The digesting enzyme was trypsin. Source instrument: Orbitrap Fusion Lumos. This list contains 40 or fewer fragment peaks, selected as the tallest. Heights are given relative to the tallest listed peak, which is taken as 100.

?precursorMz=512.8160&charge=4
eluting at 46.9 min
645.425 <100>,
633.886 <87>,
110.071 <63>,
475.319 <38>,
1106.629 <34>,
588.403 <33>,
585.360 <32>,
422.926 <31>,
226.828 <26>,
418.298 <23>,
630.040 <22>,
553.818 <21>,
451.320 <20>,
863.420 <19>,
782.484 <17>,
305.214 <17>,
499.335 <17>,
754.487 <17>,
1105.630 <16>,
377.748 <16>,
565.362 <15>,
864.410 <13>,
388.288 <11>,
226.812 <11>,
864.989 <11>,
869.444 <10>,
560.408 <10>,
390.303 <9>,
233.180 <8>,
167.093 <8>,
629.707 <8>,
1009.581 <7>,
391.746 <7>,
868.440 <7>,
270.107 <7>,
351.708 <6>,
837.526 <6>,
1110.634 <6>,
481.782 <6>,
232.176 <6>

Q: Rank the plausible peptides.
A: (+304.21)-IGIGHPGDK(+304.21)NK(+304.21) (99%)

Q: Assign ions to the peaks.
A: {"immonium H": 110.07, "internal-PGD": 270.11, "whole tag": 305.21, "a1": 390.30, "b5++": 391.75, "b1": 418.30, "y6+++": 422.93, "y1": 451.32, "b2": 475.32, "y3++": 499.34, "a3": 560.41, "y2": 565.36, "y5++": 585.36, "b3": 588.40, "y6++": 633.89, "b4": 645.43, "a5": 754.49, "b5": 782.48}

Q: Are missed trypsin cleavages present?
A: 1; cleavage was missed after K9.

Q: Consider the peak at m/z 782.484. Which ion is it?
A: m/z 782.484 is due to b5, that is, the first 5 residues (IGIGH), charge 1+.

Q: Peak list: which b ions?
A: b1, b2, b3, b4 and b5.

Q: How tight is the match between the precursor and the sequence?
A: The m/z should be 512.8163 in theory, so the error is -0.5 ppm.